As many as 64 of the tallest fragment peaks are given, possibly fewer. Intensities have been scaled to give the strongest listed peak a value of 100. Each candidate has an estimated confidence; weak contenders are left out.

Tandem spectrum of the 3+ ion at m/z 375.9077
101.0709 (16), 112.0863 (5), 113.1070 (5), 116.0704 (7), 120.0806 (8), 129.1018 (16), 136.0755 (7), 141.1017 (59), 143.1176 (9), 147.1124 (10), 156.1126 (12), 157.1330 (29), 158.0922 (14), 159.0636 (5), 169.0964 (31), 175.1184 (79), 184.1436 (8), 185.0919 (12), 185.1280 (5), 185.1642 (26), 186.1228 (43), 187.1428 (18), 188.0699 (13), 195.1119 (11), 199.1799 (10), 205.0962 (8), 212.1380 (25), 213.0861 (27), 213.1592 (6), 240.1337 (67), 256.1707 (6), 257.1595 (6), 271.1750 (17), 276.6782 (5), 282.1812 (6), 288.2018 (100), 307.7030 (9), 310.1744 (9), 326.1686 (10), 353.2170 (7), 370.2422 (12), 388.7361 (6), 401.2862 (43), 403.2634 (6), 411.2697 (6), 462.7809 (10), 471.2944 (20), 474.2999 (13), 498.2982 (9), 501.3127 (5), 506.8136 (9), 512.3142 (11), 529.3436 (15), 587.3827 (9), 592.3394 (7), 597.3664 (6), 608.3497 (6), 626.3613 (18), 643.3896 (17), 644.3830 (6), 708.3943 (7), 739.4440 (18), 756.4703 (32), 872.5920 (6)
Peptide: LAK[+57.0215]LNQILR [75%] or LAK[+57.0215]LNQLLR [10%]
Annotated peaks for the leading candidate: [(175.1184, "y1"), (288.2018, "y2"), (401.2862, "y3"), (529.3436, "y4"), (643.3896, "y5"), (756.4703, "y6"), (471.2944, "y7^2"), (506.8136, "y8^2"), (185.1280, "b2"), (370.2422, "b3"), (597.3664, "b5"), (158.0922, "y1-17"), (271.1750, "y2-17"), (512.3142, "y4-17"), (626.3613, "y5-17"), (739.4440, "y6-17"), (462.7809, "y7-17^2"), (498.2982, "y8-17^2"), (353.2170, "b3-17"), (708.3943, "b6-17"), (157.1330, "a2"), (257.1595, "int(AK[+57.0215])"), (101.0709, "imm. Q"), (112.0863, "imm. R-17")]

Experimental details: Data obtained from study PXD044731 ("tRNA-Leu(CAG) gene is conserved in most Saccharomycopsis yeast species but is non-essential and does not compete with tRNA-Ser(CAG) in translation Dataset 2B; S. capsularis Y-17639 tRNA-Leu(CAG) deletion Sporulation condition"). Derived from Saccharomycopsis capsularis. Recorded for this sample: strain: NRRL Y-17639; genotype: tRNA-Leu(CAG) deletion; material: cells; treatment: sporulation condition; medium: YM agar; time: 24 days at 25 °C. The digesting enzyme was trypsin. For these measurements the instrument was Q Exactive and fragmentation was done by HCD.